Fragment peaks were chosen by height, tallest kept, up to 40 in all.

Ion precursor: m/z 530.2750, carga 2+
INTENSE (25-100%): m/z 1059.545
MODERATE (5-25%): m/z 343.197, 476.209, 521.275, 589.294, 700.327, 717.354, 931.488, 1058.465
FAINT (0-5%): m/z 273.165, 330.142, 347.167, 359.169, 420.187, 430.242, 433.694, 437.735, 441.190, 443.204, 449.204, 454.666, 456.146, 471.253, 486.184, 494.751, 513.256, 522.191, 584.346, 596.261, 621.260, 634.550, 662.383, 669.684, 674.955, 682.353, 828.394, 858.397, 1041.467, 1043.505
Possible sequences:
1. QITQLEGDR (prob. 0.99)
Chemical formula: C43H74N14O17; Calculated monoisotopic mass: 1058.5356 Da; Bonds covered: 5 of 8; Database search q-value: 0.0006; Source protein: Syntaxin-8 (Stx8, O88983); Protein positions: 70-78; Taxon: Mus musculus; Measured neutral mass: 1058.535 Da; Order taken from the database: I2-T3, G7-R9
Identified fragments: 1059.545 -> precursor+, 717.354 -> y6+, 589.294 -> y5+, 931.488 -> y8+, 343.197 -> b3+, 700.327 -> y6-NH3+, 476.209 -> y4+, 521.275 -> precursor-H2O++, 471.253 -> b4+, 584.346 -> b5+, 347.167 -> y3+, 330.142 -> y3-NH3+

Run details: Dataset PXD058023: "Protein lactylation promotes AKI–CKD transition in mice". The sample derives from Mus musculus. Recorded for this sample: material: kidney. Peptides were produced with trypsin as the protease. Instrument of acquisition: timsTOF Pro. Peaks come from MaxQuant's processed lists, in which most multiply charged fragments are given as 1+.